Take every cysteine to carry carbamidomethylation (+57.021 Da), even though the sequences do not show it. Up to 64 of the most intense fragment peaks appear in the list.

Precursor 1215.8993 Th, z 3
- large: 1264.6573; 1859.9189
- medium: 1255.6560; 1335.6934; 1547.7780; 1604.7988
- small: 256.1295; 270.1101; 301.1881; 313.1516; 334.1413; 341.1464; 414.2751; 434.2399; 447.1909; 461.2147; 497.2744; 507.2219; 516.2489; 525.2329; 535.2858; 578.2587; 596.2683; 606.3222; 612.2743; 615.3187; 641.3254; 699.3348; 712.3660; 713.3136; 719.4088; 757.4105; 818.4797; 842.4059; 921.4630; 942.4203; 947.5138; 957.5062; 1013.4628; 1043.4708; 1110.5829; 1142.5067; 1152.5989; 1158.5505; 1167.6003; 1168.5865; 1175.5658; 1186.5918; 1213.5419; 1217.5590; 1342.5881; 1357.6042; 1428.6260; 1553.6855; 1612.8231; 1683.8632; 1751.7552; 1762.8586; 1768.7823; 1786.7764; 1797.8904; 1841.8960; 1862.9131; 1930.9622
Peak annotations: 434.2399: y4; 535.2858: y5; 606.3222: y6; 719.4088: y7; 818.4797: y8; 947.5138: y9; 1110.5829: y10; 1167.6003: y11; 1264.6573: y12; 1335.6934: y13; 1547.7780: y15; 1604.7988: y16; 1762.8586: y18; 1859.9189: y19; 1930.9622: y20; 313.1516: b4; 641.3254: b8; 712.3660: b9; 1043.4708: b12; 1357.6042: b15; 1428.6260: b16; 1786.7764: b20; 1841.8960: y19-H2O; 921.4630: y19-H2O++; 1768.7823: b20-H2O; 256.1295: int(PGT); 270.1101: int(GPD); 341.1464: int(GPDA); 447.1909: int(PGYE); 497.2744: int(PGTGLA); 525.2329: int(PGTGPD)
Leading candidate: SGAPGTGLASDENAEAEGTAPGTGPDAPGYEVLATGTTR
Confidence in the match: 99%
Mods: none | Theoretical neutral mass: 3644.6714 Da | Error: +1.3 ppm | Share of listed intensity explained: 74% | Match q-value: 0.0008 | Taxon: Streptomyces rimosus | Observed mass: 3644.676 Da

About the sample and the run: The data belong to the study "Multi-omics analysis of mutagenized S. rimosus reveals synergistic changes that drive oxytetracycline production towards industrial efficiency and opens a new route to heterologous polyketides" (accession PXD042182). Organism(s): Streptomyces rimosus subsp. rimosus. Experimental condition: material: cells. Digestion enzyme: trypsin. The instrument used was Q Exactive HF. Fragments with a clear isotope pattern were recalculated as singly charged ions.